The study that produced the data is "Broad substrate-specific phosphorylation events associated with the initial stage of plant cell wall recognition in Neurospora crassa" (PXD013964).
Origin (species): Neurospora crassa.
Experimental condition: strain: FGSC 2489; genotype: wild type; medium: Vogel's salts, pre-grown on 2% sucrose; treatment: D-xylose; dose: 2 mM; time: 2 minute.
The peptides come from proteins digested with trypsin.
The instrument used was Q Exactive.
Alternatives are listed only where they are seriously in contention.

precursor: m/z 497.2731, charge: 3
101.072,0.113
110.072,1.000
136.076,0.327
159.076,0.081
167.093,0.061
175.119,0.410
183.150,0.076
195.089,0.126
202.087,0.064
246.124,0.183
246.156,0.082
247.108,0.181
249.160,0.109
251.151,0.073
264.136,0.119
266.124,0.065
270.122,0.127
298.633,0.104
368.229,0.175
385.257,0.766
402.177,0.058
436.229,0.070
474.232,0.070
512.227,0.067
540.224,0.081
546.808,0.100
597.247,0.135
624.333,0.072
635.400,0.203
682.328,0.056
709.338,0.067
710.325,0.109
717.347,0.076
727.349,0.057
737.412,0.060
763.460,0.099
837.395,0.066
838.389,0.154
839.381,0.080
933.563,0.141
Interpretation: QYAGHGLQHLPLR (confidence 90%)
Calculated mass: 1488.7950 Da | Matched intensity: 78% | Bond coverage: 5 of 12 | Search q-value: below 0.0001 | Precursor neutral mass: 1488.797 Da
Interpreted peaks: 101.072: a(1); 110.072: immonium H; 136.076: immonium Y; 167.093: int(GH-CO); 175.119: y(1); 195.089: int(GH); 251.151: int(HL); 264.136: a(2); 266.124: int(QH); 270.122: b(5)-H2O(2+); 298.633: b(6)-H2O(2+); 368.229: y(3)-NH3; 385.257: y(3); 402.177: b(4)-H2O; 436.229: int(HGLQ); 540.224: b(5)-NH3; 597.247: b(6)-NH3; 635.400: y(5); 709.338: b(7)-H2O; 710.325: b(7)-NH3; 727.349: b(7); 763.460: y(6); 837.395: b(8)-H2O; 838.389: b(8)-NH3; 933.563: y(8)